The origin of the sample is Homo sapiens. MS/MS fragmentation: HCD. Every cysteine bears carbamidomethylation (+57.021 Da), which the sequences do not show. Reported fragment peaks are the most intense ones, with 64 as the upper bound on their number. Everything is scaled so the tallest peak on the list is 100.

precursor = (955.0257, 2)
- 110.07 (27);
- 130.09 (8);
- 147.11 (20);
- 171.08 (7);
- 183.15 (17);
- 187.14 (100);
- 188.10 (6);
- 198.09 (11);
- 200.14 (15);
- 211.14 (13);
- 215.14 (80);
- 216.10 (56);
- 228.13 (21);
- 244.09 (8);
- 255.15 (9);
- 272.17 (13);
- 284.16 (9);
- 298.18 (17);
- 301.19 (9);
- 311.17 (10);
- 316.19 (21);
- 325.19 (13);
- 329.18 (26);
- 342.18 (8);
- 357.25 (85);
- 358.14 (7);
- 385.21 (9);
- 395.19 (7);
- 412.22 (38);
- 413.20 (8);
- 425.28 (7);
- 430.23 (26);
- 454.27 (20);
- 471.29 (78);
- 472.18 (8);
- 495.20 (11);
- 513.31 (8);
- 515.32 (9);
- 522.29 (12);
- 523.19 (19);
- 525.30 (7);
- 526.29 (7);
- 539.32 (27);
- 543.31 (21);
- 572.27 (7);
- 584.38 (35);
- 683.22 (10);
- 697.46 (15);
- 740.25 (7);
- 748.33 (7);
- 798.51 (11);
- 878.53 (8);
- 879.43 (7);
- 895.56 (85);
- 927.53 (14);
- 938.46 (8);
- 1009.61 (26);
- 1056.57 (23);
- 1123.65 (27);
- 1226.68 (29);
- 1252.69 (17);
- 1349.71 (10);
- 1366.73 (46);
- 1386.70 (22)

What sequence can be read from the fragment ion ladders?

A neutral mass of 1908.037 Da follows from the precursor at m/z 955.0257 with charge 2+.

y fragments, read from the C-terminus, starting with one water and one proton (19.018):
y1 147.11: +128.09 = K
y3 357.25: +210.14 = a gap that may be L/I + P (this step gives no order)
y4 471.29: +114.04 = N
y5 584.38: +113.09 = L/I
y6 697.46: +113.08 = L/I
y7 798.51: +101.05 = T
y8 895.56: +97.05 = P
y9 1009.61: +114.05 = N
y10 1123.65: +114.04 = N
y11 1252.69: +129.04 = E
y12 1366.73: +114.04 = N
Last y ion to whole peptide (MH+): 542.31 = a gap that this step does not resolve

Start at 1.007 (a proton) and follow the b series from the N-terminus:
b2 215.14: +214.13 = a gap that may be L/I + T (this step gives no order)
b3 316.19: +101.05 = T
b4 430.23: +114.04 = N
b5 543.31: +113.08 = L/I

So far the sequence reads [gap 214.13]TNLNENNPTLLN[gap 210.14]K, with masses in place of the unread parts. Each L may be isoleucine.

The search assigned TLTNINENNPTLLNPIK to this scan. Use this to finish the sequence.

214.13 = TL (calculated 214.132)
210.14 = PI (calculated 210.137)
The peptide's calculated mass is 1908.032 Da.

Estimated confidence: 99%
Peak assignments: y1 147.11, y3 357.25, y4 471.29, y5 584.38, y6 697.46, y7 798.51, y8 895.56, y9 1009.61, y10 1123.65, y11 1252.69, y12 1366.73, b2 215.14, b3 316.19, b4 430.23, b5 543.31, y1-NH3 130.09, y4-NH3 454.27, y8-NH3 878.53, y12-NH3 1349.71, b3-H2O 298.18, b4-H2O 412.22, b4-NH3 413.20, b5-H2O 525.30, b5-NH3 526.29, a2 187.14, a5 515.32, PI-CO internal 183.15, TN-CO internal 188.10, TN-H2O internal 198.09, NI-CO internal 200.14, PI internal 211.14, TN internal 216.10, NI internal 228.13, NE internal 244.09, LTN-H2O internal 311.17, LNP internal 325.19, LTN internal 329.18, NIN internal 342.18, NEN internal 358.14, PTLL internal 425.28, NENN internal 472.18, PTLLN internal 539.32